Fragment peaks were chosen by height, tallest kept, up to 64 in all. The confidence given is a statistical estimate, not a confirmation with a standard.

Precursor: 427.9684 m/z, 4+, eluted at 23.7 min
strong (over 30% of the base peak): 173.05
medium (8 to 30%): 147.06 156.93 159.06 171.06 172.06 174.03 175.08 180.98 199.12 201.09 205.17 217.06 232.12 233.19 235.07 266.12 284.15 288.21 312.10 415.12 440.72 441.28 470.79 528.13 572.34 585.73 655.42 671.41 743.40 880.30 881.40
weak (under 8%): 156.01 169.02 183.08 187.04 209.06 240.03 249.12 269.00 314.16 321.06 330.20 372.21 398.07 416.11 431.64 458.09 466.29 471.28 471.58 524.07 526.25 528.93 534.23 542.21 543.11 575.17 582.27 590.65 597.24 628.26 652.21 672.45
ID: SIPTMLSVHAEQMHK (0.99)
Molecular formula: C73H121N21O22S2
Explained intensity: 32%
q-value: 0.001
Protein match: Mediator of RNA polymerase II transcription subunit 24 (MED24, O75448)
Location: 224-238
Organism: Homo sapiens
Measured neutral mass: 1707.844 Da
Order taken from the database: S1-I2, P3-V8, A10-M13
Fragment annotation:
- y1, 147.06
- a2, 173.05
- b2-H2O, 183.08
- b2, 201.09
- y2-H2O, 266.12
- y2, 284.15
- y6²⁺, 372.21
- y3 or b8²⁺, 415.12
- y7²⁺, 440.72
- y4-NH3, 526.25
- y6, 743.40
- y7, 880.30
- y7 M+1, 881.40

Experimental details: Organism of origin: Homo sapiens. Conditions of this sample: strain: U2OS; material: cell lysate immunoprecipitate; treatment: neocarzinostatin; time: 2 h; antibody: control IgG; extract: immunoprecipitation, on-bead digestion. Digestion of the proteins employed trypsin. Instrument used: Orbitrap Fusion Lumos. Fragmentation used: HCD. Fragment m/z values are accurate only to about 0.5.